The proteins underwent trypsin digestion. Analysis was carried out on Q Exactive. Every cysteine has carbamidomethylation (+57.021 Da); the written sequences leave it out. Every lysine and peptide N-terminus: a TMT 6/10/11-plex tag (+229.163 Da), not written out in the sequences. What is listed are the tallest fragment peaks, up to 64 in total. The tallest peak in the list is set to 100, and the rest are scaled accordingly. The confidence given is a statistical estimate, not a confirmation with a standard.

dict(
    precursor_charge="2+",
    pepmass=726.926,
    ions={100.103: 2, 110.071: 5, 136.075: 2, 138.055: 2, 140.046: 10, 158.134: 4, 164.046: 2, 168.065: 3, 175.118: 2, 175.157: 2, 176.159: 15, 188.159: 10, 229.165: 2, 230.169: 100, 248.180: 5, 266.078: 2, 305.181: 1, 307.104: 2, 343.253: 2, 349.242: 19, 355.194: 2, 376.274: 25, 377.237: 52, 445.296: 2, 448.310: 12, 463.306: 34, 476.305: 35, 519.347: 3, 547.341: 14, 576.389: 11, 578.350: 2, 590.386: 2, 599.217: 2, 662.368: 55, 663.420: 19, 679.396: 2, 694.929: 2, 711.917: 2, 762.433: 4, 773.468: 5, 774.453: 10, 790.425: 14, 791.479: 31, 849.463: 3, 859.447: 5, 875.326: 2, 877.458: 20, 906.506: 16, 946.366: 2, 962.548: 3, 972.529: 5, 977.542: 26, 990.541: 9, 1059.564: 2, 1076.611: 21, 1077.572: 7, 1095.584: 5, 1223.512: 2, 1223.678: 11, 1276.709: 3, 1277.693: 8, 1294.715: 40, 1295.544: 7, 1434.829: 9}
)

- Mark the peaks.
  {"y1 +K": 376.274, "y2 +S": 463.306, "y3 +I": 576.389, "y4 +S": 663.420, "y5 +Q": 791.479, "y6 +D": 906.506, "y7 +A": 977.542, "y8 +V": 1076.611, "b1 +F": 377.237, "b2 +V": 476.305, "b3 +A": 547.341, "b4 +D": 662.368, "b5 +Q": 790.425, "b6 +S": 877.458, "b7 +I": 990.541, "b8 +S": 1077.572, "y2-H2O": 445.296, "y5-H2O": 773.468, "y5-NH3": 774.453, "b6-H2O": 859.447, "b7-H2O": 972.529, "b8-H2O": 1059.564, "a1": 349.242, "a2": 448.310, "a3": 519.347, "a5": 762.433, "a6": 849.463, "a7": 962.548, "cleaved tag": 230.169}

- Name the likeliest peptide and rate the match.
  FVADQSISK [confident]